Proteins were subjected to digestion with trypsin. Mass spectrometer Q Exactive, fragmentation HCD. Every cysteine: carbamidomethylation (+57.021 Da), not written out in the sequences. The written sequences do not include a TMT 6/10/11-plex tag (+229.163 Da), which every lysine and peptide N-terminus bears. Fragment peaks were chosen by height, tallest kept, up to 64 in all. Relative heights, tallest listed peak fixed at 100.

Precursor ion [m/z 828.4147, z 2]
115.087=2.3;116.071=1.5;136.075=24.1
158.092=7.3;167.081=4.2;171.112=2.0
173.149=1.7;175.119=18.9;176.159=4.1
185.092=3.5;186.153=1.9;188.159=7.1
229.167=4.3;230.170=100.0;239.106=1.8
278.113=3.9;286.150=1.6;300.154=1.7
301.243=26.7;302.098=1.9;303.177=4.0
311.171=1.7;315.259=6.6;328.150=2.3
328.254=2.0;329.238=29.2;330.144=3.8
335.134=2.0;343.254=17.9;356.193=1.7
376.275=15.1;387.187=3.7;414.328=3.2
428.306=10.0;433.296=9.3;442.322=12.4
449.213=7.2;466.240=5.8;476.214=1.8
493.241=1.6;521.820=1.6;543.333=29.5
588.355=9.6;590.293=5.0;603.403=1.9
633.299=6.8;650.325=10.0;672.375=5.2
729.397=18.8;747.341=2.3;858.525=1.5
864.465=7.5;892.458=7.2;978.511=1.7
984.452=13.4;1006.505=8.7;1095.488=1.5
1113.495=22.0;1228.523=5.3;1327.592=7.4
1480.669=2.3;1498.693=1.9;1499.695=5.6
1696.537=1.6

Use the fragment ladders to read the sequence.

For precursor m/z 828.4147 and charge 2+: neutral mass 1654.815 Da.

The y ions, taken from the C-terminus, build up from water plus a proton (19.018):
y1 175.119: +156.101 = R
y ion 303.177: +128.058 = a gap that may be Q, or A + G (this step gives no order)
y ion 466.240: +163.063 = Y
y ion 650.325: +184.085 = a gap that may be P + S (this step gives no order)
y ion 984.452: +334.127 = an unassigned stretch
y ion 1113.495: +129.043 = E
y ion 1228.523: +115.028 = D
y ion 1327.592: +99.069 = V
Remaining mass between the last y ion and MH+: 328.23 = V with the terminal +229.16

b series, read from the N-terminus, starting from a proton (1.007):
b1 329.238: +328.231 = V with the terminal +229.16
b2 428.306: +99.068 = V
b3 543.333: +115.027 = D
b4 672.375: +129.042 = E
b5 729.397: +57.022 = G
b6 892.458: +163.061 = Y
b7 1006.505: +114.047 = N

These steps get as far as VVDEGYN<184.085>Y<128.058>R, leaving the gaps open.

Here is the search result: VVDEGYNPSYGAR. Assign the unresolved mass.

The gap of 184.085 is PS, calculated 184.085.
The gap of 128.058 is GA, calculated 128.059.
Peptide mass: 1654.815 Da (calculated).

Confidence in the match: high
Peak annotations: y1 175.119, y3 303.177, y4 466.240, y6 650.325, y9 984.452, y10 1113.495, y11 1228.523, y12 1327.592, b1 329.238, b2 428.306, b3 543.333, b4 672.375, b5 729.397, b6 892.458, b7 1006.505, y1-NH3 158.092, y3-NH3 286.150, y4-NH3 449.213, y6-NH3 633.299, y7-NH3 747.341, y10-H2O 1095.488, a1 301.243, a6 864.465, a7 978.511, internal PS-H2O 167.081, internal PS 185.092, internal YN 278.113, internal DEG 302.098, internal GYN 335.134, internal PSYGA 476.214, immonium Y 136.075, cleaved tag 230.170